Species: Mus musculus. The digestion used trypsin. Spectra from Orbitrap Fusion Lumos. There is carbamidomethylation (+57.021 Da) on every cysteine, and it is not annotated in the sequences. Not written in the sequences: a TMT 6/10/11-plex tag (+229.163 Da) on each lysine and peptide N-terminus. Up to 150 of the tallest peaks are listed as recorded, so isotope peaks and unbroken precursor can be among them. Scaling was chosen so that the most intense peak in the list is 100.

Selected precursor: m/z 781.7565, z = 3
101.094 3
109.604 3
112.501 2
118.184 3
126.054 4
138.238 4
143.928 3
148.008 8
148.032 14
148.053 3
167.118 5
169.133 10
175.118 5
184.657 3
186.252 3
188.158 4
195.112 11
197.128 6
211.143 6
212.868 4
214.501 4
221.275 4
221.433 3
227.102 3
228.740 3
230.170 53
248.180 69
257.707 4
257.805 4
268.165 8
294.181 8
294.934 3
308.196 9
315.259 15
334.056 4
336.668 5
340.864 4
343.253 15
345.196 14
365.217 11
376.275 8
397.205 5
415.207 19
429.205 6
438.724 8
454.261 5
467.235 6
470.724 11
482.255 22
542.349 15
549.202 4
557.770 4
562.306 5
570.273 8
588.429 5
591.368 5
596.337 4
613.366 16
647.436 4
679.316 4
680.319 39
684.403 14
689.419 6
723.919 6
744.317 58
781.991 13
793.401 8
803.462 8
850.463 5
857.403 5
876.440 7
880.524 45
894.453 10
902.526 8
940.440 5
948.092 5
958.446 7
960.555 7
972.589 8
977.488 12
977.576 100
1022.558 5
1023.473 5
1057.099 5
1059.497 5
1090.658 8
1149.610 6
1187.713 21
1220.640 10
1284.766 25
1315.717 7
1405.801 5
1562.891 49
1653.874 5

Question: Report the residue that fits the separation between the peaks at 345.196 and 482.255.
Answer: For a gap of 137.059, the match is histidine (H), with residue mass 137.059.

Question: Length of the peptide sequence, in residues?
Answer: Residue count: 19.

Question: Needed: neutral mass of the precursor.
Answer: Applying (m/z − 1.00728) × 3 yields 2342.248 Da.

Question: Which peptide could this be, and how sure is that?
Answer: N[Deamidated]HM[Oxidation]DITTPPLPPVAPEVLR (prob. 99%)

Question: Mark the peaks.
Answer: y1 (175.118) | whole tag (230.170) | int PVA (268.165) | int PPV (294.181) | int PPL (308.196) | b1 (345.196) | int PPVA (365.217) | int TTPP (397.205) | b5²⁺ (429.205) | a2 (454.261) | b6-H2O²⁺ (470.724) | b2 (482.255) | y5-NH3 (596.337) | y5 (613.366) | b4-CH4SO (680.319) | y6 (684.403) | b4 (744.317) | b5-CH4SO (793.401) | b5 (857.403) | y8 (880.524) | b6-CH4SO (894.453) | b6-H2O (940.440) | b6 (958.446) | y9-NH3 (960.555) | y9 (977.576) | b7 (1059.497) | y10 (1090.658) | y11 (1187.713) | y12 (1284.766)